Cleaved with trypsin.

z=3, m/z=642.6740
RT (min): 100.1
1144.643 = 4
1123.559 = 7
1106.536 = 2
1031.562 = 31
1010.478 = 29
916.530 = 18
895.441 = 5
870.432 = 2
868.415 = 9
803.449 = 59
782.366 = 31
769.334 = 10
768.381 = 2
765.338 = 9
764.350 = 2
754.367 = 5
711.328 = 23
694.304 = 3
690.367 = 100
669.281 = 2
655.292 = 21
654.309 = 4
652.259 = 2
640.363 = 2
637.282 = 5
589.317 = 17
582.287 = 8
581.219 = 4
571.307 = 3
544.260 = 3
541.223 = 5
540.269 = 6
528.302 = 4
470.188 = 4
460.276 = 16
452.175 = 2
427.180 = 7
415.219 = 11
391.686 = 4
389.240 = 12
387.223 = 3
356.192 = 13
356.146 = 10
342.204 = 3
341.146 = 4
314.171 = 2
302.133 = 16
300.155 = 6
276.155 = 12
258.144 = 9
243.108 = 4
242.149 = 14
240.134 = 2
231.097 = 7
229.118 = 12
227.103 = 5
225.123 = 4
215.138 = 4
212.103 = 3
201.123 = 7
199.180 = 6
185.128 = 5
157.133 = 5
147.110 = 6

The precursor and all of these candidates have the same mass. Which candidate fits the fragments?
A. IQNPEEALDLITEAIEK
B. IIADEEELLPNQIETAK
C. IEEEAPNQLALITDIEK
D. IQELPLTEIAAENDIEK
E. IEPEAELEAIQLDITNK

IQNPEEALDLITEAIEK, listed as A.

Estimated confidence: 99%
Peaks accounted for:
- y1, 147.110
- int AL-28, 157.133
- int AL, 185.128
- int LD-28, 201.123
- int NP, 212.103
- int IT, 215.138
- b2-17, 225.123
- int PE, 227.103
- int LD, 229.118
- int TE, 231.097
- b2, 242.149
- int QN, 243.108
- y2-18, 258.144
- y2, 276.155
- int ALD, 300.155
- int TEA, 302.133
- int EAL, 314.171
- int NPE, 341.146
- int LDL, 342.204
- int PEE, 356.146
- b3, 356.192
- y3, 389.240
- int ITEA, 415.219
- int PEEA, 427.180
- y4, 460.276
- int NPEE, 470.188
- int PEEAL, 540.269
- y5-18, 571.307
- b5, 582.287
- y5, 589.317
- int PEEALD, 655.292
- y6, 690.367
- b6-17, 694.304
- b6, 711.328
- a7, 754.367
- b7-18, 764.350
- b7-17, 765.338
- b7, 782.366
- y7, 803.449
- b8, 895.441
- y8, 916.530
- b9, 1010.478
- y9, 1031.562
- b10-17, 1106.536
- b10, 1123.559
- y10, 1144.643